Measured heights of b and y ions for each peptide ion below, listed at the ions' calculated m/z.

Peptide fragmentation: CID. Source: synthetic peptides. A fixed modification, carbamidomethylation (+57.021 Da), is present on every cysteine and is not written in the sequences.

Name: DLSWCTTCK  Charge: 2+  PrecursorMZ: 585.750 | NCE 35
942.381; 100 y7+,
471.694; 69 y7++,
669.269; 57 y5+,
855.349; 49 y6+,
229.118; 22 b2+,
509.239; 20 y4+,
316.150; 16 b3+,
408.191; 10 y3+,
662.260; 9 b5+,
307.143; 6 y2+,
428.178; 6 y6++,
502.230; 5 b4+,
763.308; 5 b6+,
1024.386; 5 b8+,
528.236; 4 y8++,
864.356; 3 b7+

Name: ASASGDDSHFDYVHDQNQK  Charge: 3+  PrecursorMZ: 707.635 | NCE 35
946.396; 100 y16++,
902.880; 82 y15++,
981.914; 64 y17++,
874.369; 23 y14++,
759.342; 21 y12++,
516.249; 20 y8++,
816.856; 20 y13++,
769.359; 18 y6+,
385.183; 14 y6++,
632.300; 14 y5+,
802.816; 11 b15++,
517.273; 10 y4+,
647.297; 8 y10++,
987.896; 7 b18++,
1090.407; 7 b11+,
1025.430; 6 y18++,
745.303; 5 b14++,
1031.490; 5 y8+,
317.146; 3 b4+,
573.762; 3 y9++,
715.826; 3 y11++,
868.427; 3 y7+,
434.717; 2 y7++,
604.221; 2 b7+,
676.773; 2 b13++,
691.253; 2 b8+,
828.312; 2 b9+,
1146.517; 2 y9+,
1293.586; 2 y10+,
1352.539; 2 b13+,
389.214; 1 y3+,
489.194; 1 b6+,
866.845; 1 b16++,
975.380; 1 b10+,
1253.471; 1 b12+

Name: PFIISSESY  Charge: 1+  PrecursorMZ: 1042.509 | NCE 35
861.435; 100 b8+,
774.403; 93 b7+,
358.213; 64 b3+,
471.297; 54 b4+,
558.329; 52 b5+,
685.304; 32 y6+,
645.361; 15 b6+,
798.388; 15 y7+,
572.220; 12 y5+,
485.188; 8 y4+,
398.156; 2 y3+

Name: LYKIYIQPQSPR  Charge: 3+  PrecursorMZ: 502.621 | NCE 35
584.315; 100 y5+,
461.773; 58 b7++,
292.661; 39 y5++,
615.354; 31 y10++,
922.540; 14 b7+,
794.481; 12 b6+,
277.155; 8 b2+,
359.204; 8 y3+,
405.250; 7 b3+,
696.885; 6 y11++,
356.690; 5 y6++,
397.744; 5 b6++,
487.262; 5 y4+,
494.764; 4 y8++,
518.334; 4 b4+,
551.306; 4 y9++,
681.397; 4 b5+,
574.329; 3 b9++,
712.374; 3 y6+,
272.172; 2 y2+,
413.233; 2 y7++